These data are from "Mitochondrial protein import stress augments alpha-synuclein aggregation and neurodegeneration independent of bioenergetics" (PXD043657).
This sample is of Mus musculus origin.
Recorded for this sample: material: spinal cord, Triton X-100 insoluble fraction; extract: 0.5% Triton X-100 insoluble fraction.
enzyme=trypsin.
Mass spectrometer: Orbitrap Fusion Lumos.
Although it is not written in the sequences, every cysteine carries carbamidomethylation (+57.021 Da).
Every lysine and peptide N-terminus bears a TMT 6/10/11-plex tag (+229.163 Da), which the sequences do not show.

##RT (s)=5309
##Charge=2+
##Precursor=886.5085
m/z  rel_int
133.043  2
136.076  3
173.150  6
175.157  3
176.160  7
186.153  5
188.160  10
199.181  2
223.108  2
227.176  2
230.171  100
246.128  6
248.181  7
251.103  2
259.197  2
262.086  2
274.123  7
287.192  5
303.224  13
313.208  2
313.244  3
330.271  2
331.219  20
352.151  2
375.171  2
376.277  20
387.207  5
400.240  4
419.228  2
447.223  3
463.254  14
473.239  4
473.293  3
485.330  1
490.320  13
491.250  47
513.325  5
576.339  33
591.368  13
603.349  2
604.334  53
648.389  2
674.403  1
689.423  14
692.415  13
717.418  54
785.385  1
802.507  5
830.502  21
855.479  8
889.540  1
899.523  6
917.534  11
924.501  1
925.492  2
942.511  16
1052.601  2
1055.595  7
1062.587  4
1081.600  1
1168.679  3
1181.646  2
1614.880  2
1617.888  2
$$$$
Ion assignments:
376.277 → y(1)
490.320 → y(2)
591.368 → y(3)
692.415 → y(4)
855.479 → y(5)
942.511 → y(6)
1055.595 → y(7)
1168.679 → y(8)
331.219 → b(1)
491.250 → b(2)
604.334 → b(3)
717.418 → b(4)
830.502 → b(5)
917.534 → b(6)
1181.646 → b(8)
473.293 → y(2)-NH3
674.403 → y(4)-H2O
924.501 → y(6)-H2O
925.492 → y(6)-NH3
473.239 → b(2)-H2O
899.523 → b(6)-H2O
1062.587 → b(7)-H2O
303.224 → a(1)
463.254 → a(2)
576.339 → a(3)
689.423 → a(4)
802.507 → a(5)
889.540 → a(6)
199.181 → internal LL-CO
223.108 → internal SY-CO
227.176 → internal LL
246.128 → internal CL-CO
251.103 → internal SY
274.123 → internal CL
352.151 → internal SYT
387.207 → internal CLL
133.043 → imm. C(cam)
136.076 → imm. Y
230.171 → intact tag
Best hit: TCLLISYTTNK
Chance of being right: 99%
Modifications: only the fixed ones
Monoisotopic mass: 1770.9956 Da
Matched intensity: 86%
Backbone bonds with an ion: 10 of 10
Observed mass: 1771.002 Da